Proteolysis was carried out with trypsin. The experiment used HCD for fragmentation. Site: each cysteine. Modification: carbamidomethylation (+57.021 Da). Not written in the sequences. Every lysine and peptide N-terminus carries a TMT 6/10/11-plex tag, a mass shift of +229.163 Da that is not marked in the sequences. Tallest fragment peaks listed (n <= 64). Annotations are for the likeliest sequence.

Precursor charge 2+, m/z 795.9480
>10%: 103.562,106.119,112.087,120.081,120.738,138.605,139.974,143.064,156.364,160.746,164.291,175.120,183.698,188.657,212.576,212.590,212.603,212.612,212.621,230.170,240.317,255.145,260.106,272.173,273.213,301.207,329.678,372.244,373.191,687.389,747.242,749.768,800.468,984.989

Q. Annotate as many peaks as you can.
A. 175.120 (y1); 272.173 (y2); 301.207 (b1); 372.244 (b2); 687.389 (b5); 800.468 (b6); 255.145 (y2-17); 273.213 (a1); 373.191 (internal LMQ); 112.087 (Imm-R-17); 120.081 (Imm-F); 230.170 (cleaved tag)

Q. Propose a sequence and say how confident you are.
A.
#1 AAVSELMQLFPR, 0.99

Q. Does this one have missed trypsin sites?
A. Missed sites: 0.